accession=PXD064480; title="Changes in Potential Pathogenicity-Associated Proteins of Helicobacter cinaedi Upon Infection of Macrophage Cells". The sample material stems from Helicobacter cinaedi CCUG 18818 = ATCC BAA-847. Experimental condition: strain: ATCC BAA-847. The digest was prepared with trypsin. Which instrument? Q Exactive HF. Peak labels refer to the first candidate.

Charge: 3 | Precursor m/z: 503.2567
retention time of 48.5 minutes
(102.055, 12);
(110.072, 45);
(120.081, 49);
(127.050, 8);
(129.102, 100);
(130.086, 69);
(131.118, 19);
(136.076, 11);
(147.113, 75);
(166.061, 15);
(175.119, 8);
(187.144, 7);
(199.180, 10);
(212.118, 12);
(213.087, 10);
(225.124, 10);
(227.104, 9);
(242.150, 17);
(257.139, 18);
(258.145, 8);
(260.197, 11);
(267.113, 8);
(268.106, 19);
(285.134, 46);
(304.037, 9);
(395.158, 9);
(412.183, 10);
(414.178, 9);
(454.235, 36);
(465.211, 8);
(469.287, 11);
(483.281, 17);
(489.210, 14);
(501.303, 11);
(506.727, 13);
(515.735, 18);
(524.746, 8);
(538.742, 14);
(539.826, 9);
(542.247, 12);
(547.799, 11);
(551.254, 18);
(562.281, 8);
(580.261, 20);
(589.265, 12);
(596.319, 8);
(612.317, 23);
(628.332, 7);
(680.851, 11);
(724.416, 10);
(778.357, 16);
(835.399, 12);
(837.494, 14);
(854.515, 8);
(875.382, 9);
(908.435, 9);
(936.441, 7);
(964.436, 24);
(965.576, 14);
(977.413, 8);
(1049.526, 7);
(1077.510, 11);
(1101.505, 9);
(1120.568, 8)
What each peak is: 102.055 (imm. E), 110.072 (imm. H), 120.081 (imm. F), 129.102 (y1-H2O), 130.086 (y1-NH3), 136.076 (imm. Y), 147.113 (y1), 257.139 (a2), 260.197 (y2), 285.134 (b2), 414.178 (b3), 454.235 (y11+++), 489.210 (b7++), 538.742 (b8++), 547.799 (y9++), 580.261 (b9-H2O++), 589.265 (b9++), 612.317 (y10++), 680.851 (y11++), 977.413 (b7)
Call: FHEYRDEVTALK (confidence 0.99)
PTMs: none | Formula: C68H102N18O21 | Theoretical neutral mass: 1506.7467 Da | Error: +1.0 ppm | Matched intensity: 55% | Source protein: DUF465 domain-containing protein (HCBAA847_2110, A0AAI8QHS5) | Residues: 2-13 | Species: Helicobacter cinaedi | Observed mass: 1506.748 Da | Order not shown by the fragments: Y4-E7